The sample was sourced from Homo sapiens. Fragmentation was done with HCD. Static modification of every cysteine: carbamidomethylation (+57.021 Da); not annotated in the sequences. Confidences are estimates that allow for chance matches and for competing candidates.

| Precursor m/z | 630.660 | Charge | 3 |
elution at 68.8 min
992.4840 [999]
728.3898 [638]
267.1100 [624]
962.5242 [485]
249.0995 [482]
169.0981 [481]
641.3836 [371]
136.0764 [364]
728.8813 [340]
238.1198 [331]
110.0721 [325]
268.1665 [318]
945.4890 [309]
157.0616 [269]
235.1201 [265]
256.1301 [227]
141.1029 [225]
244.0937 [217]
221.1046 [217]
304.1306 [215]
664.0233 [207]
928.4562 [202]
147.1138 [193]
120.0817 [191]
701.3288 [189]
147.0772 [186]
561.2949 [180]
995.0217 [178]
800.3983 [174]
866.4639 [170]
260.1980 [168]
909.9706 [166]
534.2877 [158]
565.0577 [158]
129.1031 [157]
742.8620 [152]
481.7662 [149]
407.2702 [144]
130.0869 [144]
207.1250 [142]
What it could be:
1) ASYLHEVQPHSPHFLK: very likely, 90%
Molecular formula: C88H128N24O23
From protein: KN motif and ankyrin repeat domain-containing protein 4 (KANK4, Q5T7N3)
Organism: Homo sapiens
Observed mass: 1888.958 Da
Residues whose order the peaks leave open: Y3-E6, P9-S11, P12-H13
Explained peaks: immonium H = 110.07, immonium F = 120.08, y1-18 = 129.10, y1-17 = 130.09, immonium Y = 136.08, y1 = 147.11, int PH-28 = 207.13, int PH = 235.12, int HE-18 = 249.10, y2 = 260.20, int HE = 267.11, b3-18 = 304.13, y3 = 407.27, y8^2 = 481.77, y5 = 641.38, b6 = 701.33, b7 = 800.40, y14^2 = 866.46, y15^2 = 909.97, b8 = 928.46, parent^2 = 945.49, y8 = 962.52